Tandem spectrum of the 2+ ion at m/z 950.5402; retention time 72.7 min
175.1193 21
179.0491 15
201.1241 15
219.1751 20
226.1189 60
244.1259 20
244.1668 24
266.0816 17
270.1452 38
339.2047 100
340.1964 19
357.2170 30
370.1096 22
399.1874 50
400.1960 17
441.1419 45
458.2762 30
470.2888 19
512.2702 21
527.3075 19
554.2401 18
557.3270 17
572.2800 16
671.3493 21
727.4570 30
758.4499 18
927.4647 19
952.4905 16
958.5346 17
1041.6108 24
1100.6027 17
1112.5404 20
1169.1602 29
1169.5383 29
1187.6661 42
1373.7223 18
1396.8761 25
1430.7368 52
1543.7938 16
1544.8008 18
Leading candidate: [Carbamidomethyl]-VSLLGWSDGGITALIAAAK [0.35]
Observed mass: 1899.066 Da
Explained peaks: y2-NH3 (201.1241), b2-H2O (226.1189), b2 (244.1259), b3-H2O (339.2047), b3 (357.2170), b4 (470.2888), b5 (527.3075), y12 (1100.6027), y13 (1187.6661), y14 (1373.7223), y15 (1430.7368)

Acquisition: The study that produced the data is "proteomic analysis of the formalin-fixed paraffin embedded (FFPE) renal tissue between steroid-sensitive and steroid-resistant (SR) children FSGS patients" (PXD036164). Sample: Homo sapiens. Experimental condition: material: kidney biopsy, formalin-fixed paraffin-embedded; clinical group: focal segmental glomerulosclerosis (children). Proteins were digested with trypsin. How were the spectra acquired? On Q Exactive HF, using HCD.